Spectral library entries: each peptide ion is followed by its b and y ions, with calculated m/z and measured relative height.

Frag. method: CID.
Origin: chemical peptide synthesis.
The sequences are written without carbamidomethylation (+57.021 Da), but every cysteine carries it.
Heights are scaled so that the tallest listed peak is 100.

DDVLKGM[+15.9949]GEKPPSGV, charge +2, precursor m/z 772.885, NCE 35
330.130  31 <b3>
357.195  5 <y7^2+>
359.193  9 <y4>
443.214  16 <b4>
456.245  100 <y5>
551.782  30 <y11^2+>
571.309  3 <b5>
584.340  30 <y6>
608.324  25 <y12^2+>
628.330  8 <b6>
657.858  42 <y13^2+>
685.835  5 <b13^2+>
713.383  17 <y7>
714.345  12 <b14^2+>
715.371  42 <y14^2+>
917.440  9 <y9>
961.430  12 <b9>
974.461  92 <y10>
1089.525  50 <b10>
1102.556  19 <y11>
1186.577  3 <b11>
1215.640  3 <y12>

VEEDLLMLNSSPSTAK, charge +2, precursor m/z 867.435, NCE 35
319.198  4 <y3>
358.161  5 <b3>
396.198  2 <y8^2+>
406.230  3 <y4>
452.740  2 <y9^2+>
473.188  9 <b4>
503.282  69 <y5>
518.261  4 <y10^2+>
574.803  3 <y11^2+>
586.272  19 <b5>
590.314  56 <y6>
631.345  3 <y12^2+>
677.346  36 <y7>
688.858  6 <y13^2+>
699.356  56 <b6>
753.379  16 <y14^2+>
791.389  100 <y8>
817.901  9 <y15^2+>
830.396  74 <b7>
904.473  73 <y9>
943.480  63 <b8>
1035.514  90 <y10>
1057.523  28 <b9>
1144.555  43 <b10>
1148.598  39 <y11>
1231.588  41 <b11>
1261.682  8 <y12>
1328.640  3 <b12>
1376.709  8 <y13>
1415.672  6 <b13>
1505.752  2 <y14>
1516.720  6 <b14>
1587.757  11 <b15>

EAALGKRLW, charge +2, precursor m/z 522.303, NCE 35
201.087  9 <b2>
205.097  9 <y1>
272.124  22 <b3>
318.181  4 <y2>
330.203  4 <y5^2+>
386.745  26 <y6^2+>
420.259  17 <b8^2+>
422.264  65 <y7^2+>
457.782  48 <y8^2+>
474.282  17 <y3>
602.377  17 <y4>
659.399  100 <y5>
726.426  4 <b7>
772.483  26 <y6>
839.510  9 <b8>
843.520  13 <y7>

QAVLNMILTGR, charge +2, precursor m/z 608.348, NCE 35
200.103  5 <b2>
232.140  20 <y2>
299.171  20 <b3>
333.188  60 <y3>
412.255  5 <b4>
446.272  100 <y4>
459.265  15 <y8^2+>
508.800  35 <y9^2+>
526.298  5 <b5>
559.356  65 <y5>
690.397  50 <y6>
770.423  10 <b7>
804.440  70 <y7>
883.507  10 <b8>
917.524  60 <y8>
984.555  10 <b9>
1016.592  30 <y9>
1087.629  5 <y10>

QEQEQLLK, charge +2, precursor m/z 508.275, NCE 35
258.108  40 <b2>
260.197  60 <y2>
373.281  80 <y3>
379.724  60 <y6^2+>
501.340  100 <y4>
630.382  80 <y5>
758.441  40 <y6>
887.483  40 <y7>